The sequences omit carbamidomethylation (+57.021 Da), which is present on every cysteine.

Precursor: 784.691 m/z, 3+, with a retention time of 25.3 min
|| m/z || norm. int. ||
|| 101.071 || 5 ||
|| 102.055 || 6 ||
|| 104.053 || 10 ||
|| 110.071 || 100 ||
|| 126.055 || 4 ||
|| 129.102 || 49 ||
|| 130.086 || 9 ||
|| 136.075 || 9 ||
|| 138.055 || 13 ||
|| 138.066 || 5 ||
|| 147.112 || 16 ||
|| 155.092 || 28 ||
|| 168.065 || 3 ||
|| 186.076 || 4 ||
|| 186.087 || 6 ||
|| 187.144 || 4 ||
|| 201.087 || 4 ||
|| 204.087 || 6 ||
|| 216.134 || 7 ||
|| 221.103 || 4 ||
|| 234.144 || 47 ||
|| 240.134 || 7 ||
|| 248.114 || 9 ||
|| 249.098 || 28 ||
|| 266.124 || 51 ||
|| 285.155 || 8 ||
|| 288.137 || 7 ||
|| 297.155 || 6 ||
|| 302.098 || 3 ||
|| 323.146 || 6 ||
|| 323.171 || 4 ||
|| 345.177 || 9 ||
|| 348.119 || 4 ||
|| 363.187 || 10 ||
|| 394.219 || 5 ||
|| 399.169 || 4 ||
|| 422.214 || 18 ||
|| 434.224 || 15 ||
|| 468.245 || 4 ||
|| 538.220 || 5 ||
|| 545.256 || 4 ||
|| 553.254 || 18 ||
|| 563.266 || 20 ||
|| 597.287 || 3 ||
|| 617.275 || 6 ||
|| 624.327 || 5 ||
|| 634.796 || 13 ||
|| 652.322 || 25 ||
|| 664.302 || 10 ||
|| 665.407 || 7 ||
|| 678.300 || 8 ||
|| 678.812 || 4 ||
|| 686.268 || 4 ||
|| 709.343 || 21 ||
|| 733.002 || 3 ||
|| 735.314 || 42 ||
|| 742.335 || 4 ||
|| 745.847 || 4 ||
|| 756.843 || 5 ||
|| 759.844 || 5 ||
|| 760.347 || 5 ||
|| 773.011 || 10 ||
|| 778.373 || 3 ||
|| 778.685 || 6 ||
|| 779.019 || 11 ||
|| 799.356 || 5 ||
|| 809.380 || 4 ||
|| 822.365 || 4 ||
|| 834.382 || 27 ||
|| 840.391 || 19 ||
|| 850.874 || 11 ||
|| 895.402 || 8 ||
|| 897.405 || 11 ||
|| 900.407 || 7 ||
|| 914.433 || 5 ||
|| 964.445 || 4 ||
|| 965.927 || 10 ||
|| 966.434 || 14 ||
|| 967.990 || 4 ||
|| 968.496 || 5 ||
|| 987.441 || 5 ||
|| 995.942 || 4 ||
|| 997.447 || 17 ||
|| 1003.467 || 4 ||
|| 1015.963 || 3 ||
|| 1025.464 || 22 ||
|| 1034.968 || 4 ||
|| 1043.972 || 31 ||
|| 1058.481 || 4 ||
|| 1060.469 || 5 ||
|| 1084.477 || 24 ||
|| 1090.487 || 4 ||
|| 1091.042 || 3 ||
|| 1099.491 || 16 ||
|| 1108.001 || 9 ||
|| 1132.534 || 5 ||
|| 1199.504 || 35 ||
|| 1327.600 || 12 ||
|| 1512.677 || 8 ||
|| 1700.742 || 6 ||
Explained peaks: 147.112 y1 +K; 234.144 y2 +S; 363.187 y3 +Q(deam); 434.224 y4 +A; 563.266 y5 +E; 735.314 y7 +GD; 834.382 y8 +V; 997.447 y9 +Y; 1084.477 y10 +S; 1199.504 y11 +D; 1327.600 y12 +K; 664.302 y12++; 1512.677 y14 +GQ; 756.843 y14++; 822.365 y15++ +M; 1700.742 y16 +G; 850.874 y16++; 900.407 y17++ +V; 965.927 y18++ +M; 1043.972 y20++ +GV; 1108.001 y21++ +Q; 266.124 b2 +HQ; 323.146 b3 +G; 422.214 b4 +V; 553.254 b5 +M; 652.322 b6 +V; 709.343 b7 +G; 840.391 b8 +M; 897.405 b9 +G; 1025.464 b10 +Q; 634.796 b12++ +KD; 759.844 b14++ +SY; 809.380 b15++ +V; 895.402 b17++ +GD; 129.102 y1-H2O; 130.086 y1-NH3; 216.134 y2-H2O; 345.177 y3-H2O; 545.256 y5-H2O; 1034.968 y20-H2O++; 1099.491 y21-NH3++; 248.114 b2-H2O; 249.098 b2-NH3; 394.219 a4; 624.327 a6; 778.685 prec-H2O+++; 779.019 prec-NH3+++; 186.087 int(QG); 201.087 int(EA); 285.155 int(QGV); 288.137 int(GVM); 302.098 int(GDE); 101.071 immonium Q; 102.055 immonium E; 104.053 immonium M; 110.071 immonium H; 136.075 immonium Y; 760.347 b14++ 13C; 966.434 y18++ 13C
Sequence: HQGVMVGMGQKDSYVGDEAQ(deam)SK, 99%
Elemental formula: C97H154N28O36S2; Calculated monoisotopic mass: 2351.0522 Da; Matched intensity: 81%; Cleavages seen: 20 of 21; Order not fixed by the main ion series: G16-D17

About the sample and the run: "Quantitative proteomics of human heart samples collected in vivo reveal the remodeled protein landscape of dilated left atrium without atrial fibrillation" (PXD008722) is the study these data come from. The origin of the sample is Homo sapiens. The digestion used trypsin. Fragmentation was carried out by HCD, with Q Exactive as the instrument.